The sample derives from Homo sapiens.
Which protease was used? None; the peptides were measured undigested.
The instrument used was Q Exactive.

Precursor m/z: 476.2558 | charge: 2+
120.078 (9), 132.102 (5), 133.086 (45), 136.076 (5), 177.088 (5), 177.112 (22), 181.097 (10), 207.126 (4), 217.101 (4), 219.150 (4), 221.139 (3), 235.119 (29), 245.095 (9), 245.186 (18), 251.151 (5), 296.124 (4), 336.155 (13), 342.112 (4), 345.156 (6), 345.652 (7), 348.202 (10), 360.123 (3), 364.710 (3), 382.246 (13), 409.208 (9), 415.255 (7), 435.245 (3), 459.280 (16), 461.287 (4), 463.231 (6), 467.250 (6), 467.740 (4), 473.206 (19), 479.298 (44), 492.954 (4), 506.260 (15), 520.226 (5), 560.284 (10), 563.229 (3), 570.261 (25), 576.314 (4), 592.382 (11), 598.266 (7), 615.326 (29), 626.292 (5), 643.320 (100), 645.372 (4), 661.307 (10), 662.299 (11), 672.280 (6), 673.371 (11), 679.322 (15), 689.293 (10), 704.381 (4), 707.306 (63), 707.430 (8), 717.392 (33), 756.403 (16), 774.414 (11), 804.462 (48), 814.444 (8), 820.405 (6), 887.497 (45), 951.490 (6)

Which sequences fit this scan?
- M(ox)PDLPHLL 0.99

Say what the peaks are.
132.10,y1
181.10,b2-CH4SO
217.10,a2
245.10,b2
245.19,y2
296.12,b3-CH4SO
342.11,b3-H2O
345.16,b6-H2O^2+
348.20,int. LPH
360.12,b3
382.25,y3
409.21,b4-CH4SO
461.29,y4-H2O
463.23,int. DLPH
467.25,prec-H2O^2+
467.74,prec-NH3^2+
473.21,b4
479.30,y4
506.26,b5-CH4SO
560.28,int. PDLPH
570.26,b5
592.38,y5
643.32,b6-CH4SO
673.37,int. PDLPHL
756.40,b7-CH4SO
804.46,y7
820.41,b7

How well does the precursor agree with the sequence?
Theory gives m/z 476.2520; the error is then +7.9 ppm.

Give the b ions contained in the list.
b2, b3, b4, b5 and b7.